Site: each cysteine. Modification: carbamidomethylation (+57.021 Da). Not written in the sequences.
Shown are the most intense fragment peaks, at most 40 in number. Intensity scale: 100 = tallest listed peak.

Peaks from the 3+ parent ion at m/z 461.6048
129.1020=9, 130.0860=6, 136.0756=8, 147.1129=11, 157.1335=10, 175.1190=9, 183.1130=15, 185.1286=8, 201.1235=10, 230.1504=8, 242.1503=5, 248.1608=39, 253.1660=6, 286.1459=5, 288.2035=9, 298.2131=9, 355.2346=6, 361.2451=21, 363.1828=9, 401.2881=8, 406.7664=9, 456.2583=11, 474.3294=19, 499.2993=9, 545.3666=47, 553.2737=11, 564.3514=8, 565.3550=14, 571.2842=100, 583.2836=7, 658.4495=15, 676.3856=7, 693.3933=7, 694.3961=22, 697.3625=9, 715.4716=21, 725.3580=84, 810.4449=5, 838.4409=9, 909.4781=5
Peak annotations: y1 147.1129, y2 248.1608, y3 361.2451, y4 474.3294, y5 545.3666, y6 658.4495, y7 715.4716, y8(2+) 406.7664, b4 456.2583, b5 571.2842, b5(2+) 286.1459, b7 725.3580, b7(2+) 363.1828, b8 838.4409, b9 909.4781, y1-H2O 129.1020, y1-NH3 130.0860, y2-H2O 230.1504, b2-NH3 253.1660, b5-H2O 553.2737, a7 697.3625, a8 810.4449, internal-LA-CO 157.1335, internal-LA 185.1286, internal-GLA 242.1503, internal-LAL 298.2131, internal-GLAL 355.2346
Proposed peptide: LRGEDPGLALITK, probability 99%
Molecular formula: C61H107N17O19
Error: -0.2 ppm
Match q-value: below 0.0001
Observed mass: 1381.793 Da

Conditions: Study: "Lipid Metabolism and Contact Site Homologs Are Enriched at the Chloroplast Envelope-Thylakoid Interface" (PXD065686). Origin (species): Lathyrus oleraceus. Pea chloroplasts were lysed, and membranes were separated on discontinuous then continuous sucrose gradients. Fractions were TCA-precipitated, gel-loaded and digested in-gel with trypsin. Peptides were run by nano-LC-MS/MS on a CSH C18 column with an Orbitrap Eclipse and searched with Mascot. Sample details: material: chloroplast membrane fraction; extract: sucrose gradient membrane fraction, in-gel tryptic digest. enzyme=trypsin. Tandem mass spectra were obtained on Orbitrap Eclipse.